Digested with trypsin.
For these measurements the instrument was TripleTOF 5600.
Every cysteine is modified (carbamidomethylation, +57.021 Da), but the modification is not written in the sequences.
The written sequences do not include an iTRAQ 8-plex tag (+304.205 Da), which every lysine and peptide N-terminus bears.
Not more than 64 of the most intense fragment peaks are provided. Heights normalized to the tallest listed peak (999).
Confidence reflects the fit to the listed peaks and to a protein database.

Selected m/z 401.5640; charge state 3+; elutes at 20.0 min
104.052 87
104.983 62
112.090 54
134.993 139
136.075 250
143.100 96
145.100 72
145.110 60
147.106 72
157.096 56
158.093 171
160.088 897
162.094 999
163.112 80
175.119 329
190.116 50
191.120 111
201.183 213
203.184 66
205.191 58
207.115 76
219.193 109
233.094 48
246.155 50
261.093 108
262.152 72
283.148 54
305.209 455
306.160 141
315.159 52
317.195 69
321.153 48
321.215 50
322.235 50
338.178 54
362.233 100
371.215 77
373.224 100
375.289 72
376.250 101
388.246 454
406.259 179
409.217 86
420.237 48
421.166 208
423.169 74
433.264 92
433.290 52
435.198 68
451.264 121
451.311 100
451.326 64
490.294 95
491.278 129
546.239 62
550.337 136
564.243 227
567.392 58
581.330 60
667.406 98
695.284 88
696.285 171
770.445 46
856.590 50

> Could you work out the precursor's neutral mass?
The calculation (m/z − 1.00728) × 3 returns 1201.670 Da.

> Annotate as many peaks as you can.
y1 +R 175.12, y2 +Y 338.18, y3 +I 451.26, y4 +V 550.34, b1 +Q 433.26, b2 +G 490.29, y1-NH3 158.09, y2-NH3 321.15, Imm-Y 136.08

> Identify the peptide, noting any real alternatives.
1. QGYVIYR [0.99]

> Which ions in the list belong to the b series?
b1 and b2.